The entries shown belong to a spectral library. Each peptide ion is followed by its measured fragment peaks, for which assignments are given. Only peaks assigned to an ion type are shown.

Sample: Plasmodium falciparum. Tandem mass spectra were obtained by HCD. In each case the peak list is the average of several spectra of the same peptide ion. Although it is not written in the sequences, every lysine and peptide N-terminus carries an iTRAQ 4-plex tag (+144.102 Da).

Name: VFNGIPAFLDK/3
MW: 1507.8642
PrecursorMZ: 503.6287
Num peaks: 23
141.103 27 int(PA-CO)
145.109 20 cleaved tag
169.098 35 int(PA)
191.119 2 int(AF-CO)
216.183 7 a(1)
219.114 2 int(AF)
233.166 8 int(FL-CO)
244.178 14 b(1)
261.161 2 int(FL)
291.216 100 y(1)
316.168 11 int(PAF)
388.234 2 y(2)-H2O
391.249 8 b(2)
406.244 45 y(2)
417.748 6 y(6)^2+
429.254 2 int(IPAF)
519.329 33 y(3)
544.279 2 int(PAFLD)
648.396 8 y(4)-H2O
658.373 2 b(5)-NH3
666.399 29 y(4)
737.436 16 y(5)
834.490 10 y(6)
Estimated probability: 99%

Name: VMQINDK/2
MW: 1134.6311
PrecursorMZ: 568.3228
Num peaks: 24
145.109 54 cleaved tag
216.183 13 a(1)
244.178 17 b(1)
274.189 2 y(1)-NH3
291.216 100 y(1)
375.220 6 b(2)
388.233 2 y(2)-H2O
406.243 11 y(2)
475.284 6 a(3)
502.272 2 y(3)-H2O
503.280 27 b(3)
520.286 30 y(3)
559.318 3 precursor-H2O^2+
559.811 9 precursor-NH3^2+
588.366 2 a(4)
616.363 7 b(4)
633.371 22 y(4)
730.408 3 b(5)
743.416 3 y(5)-H2O
744.404 9 y(5)-NH3
761.430 8 y(5)
845.432 8 b(6)
874.455 1 y(6)-H2O
892.471 26 y(6)
Estimated probability: 99%

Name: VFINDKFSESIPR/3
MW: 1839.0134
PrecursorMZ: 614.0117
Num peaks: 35
145.109 100 cleaved tag
157.108 2 y(1)-H2O
158.092 9 y(1)-NH3
173.128 3 int(SI-CO)
175.119 30 y(1)
201.123 3 int(SI)
216.182 16 a(1)
217.082 4 int(SE)
233.165 11 int(FI-CO)
244.178 20 b(1)
255.145 42 y(2)-NH3
261.160 3 int(FI)
272.172 29 y(2)
385.257 4 y(3)
391.247 14 b(2)
472.288 26 y(4)
476.336 4 a(3)
503.304 8 b(6)^2+
504.334 8 b(3)
554.318 72 y(8)^2+
576.838 6 b(7)^2+
601.332 7 y(5)
611.833 7 y(9)^2+
618.380 3 b(4)
668.854 18 y(10)^2+
688.362 20 y(6)
719.388 6 b(10)-H2O^2+
725.396 16 y(11)^2+
728.391 10 b(10)^2+
733.402 15 b(5)
798.930 40 y(12)^2+
835.432 17 y(7)
1107.629 3 y(8)
1336.701 4 y(10)
1551.819 4 b(11)-NH3
Estimated probability: 99%

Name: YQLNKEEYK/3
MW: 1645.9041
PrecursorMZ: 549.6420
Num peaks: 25
136.076 21 imm(Y)
145.109 41 cleaved tag
280.178 10 a(1)
291.215 86 y(1)
308.173 22 b(1)
402.248 15 int(KE)
436.231 23 b(2)
454.279 100 y(2)
468.281 22 b(5)^2+
492.784 23 y(5)^2+
521.321 6 a(3)
532.805 42 b(6)^2+
543.638 26 precursor-H2O^3+
543.969 56 precursor-NH3^3+
565.312 15 y(3)-H2O
583.322 37 y(3)
597.325 33 b(7)^2+
606.348 68 y(7)^2+
661.370 29 y(8)-H2O^2+
661.867 60 y(8)-NH3^2+
670.378 51 y(8)^2+
678.857 5 b(8)^2+
679.359 7 b(8)^2+ M+1
694.356 9 y(4)-H2O
712.365 28 y(4)
Estimated probability: 99%